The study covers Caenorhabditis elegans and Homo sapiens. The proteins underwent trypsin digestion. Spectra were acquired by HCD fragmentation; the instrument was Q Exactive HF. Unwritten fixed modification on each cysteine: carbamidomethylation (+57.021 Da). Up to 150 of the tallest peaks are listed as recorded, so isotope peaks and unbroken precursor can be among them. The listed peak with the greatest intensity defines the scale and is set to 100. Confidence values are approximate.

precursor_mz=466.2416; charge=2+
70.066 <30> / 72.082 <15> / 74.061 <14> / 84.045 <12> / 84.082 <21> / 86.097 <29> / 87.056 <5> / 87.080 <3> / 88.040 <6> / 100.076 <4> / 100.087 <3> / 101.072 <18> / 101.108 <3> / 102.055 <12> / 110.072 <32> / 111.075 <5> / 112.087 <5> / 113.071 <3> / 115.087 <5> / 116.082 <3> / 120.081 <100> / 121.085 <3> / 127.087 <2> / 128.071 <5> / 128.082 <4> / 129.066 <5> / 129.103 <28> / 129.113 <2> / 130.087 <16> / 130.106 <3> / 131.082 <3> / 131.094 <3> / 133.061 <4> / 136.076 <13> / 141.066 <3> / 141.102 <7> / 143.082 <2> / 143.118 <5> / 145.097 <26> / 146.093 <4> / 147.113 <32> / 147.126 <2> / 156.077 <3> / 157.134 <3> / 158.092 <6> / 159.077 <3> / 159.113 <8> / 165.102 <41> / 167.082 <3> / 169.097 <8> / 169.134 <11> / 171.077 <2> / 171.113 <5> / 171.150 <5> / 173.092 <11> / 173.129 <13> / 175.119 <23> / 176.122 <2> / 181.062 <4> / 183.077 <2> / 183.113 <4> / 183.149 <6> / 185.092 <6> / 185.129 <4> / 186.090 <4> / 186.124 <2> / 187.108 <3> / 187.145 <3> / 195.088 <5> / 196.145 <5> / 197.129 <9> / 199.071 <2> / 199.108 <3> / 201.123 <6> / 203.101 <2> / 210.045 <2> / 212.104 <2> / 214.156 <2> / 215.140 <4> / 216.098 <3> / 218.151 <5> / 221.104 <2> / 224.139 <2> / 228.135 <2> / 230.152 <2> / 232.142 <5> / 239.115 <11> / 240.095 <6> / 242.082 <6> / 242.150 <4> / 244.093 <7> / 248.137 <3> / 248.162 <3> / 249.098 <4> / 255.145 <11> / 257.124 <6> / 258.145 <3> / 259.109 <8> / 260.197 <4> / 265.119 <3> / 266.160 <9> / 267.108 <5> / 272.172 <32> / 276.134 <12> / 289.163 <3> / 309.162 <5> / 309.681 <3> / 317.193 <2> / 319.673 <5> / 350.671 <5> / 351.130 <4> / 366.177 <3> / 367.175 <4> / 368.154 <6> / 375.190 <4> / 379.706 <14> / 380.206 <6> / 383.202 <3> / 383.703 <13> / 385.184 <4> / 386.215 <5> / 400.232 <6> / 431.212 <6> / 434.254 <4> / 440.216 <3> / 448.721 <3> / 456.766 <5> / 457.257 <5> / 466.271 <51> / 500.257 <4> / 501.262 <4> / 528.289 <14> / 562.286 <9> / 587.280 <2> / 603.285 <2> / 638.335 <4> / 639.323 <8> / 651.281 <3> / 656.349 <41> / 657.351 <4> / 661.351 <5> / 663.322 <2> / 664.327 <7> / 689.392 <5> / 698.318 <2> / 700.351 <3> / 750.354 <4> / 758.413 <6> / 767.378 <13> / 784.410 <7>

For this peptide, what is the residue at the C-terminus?
Arginine (R).

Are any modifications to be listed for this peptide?
The answer is no.

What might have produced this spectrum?
1. FQQQQPR (prob. 99%)

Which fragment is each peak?
175.119 → y1
272.172 → y2
400.232 → y3
528.289 → y4
656.349 → y5
784.410 → y6
276.134 → b2
158.092 → y1-NH3
255.145 → y2-NH3
383.202 → y3-NH3
639.323 → y5-NH3
767.378 → y6-NH3
259.109 → b2-NH3
248.137 → a2
385.184 → internal QQQ
70.066 → P immonium
84.045 → Q-NH3 immonium
101.072 → Q immonium
112.087 → R-NH3 immonium
120.081 → F immonium
129.113 → R immonium
121.085 → F immonium iso1
176.122 → y1 iso1
657.351 → y5 iso1

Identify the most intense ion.
What appears at m/z 120.081 is F immonium, namely the immonium ion of phenylalanine.

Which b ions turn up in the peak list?
b2.

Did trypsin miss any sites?
There are none.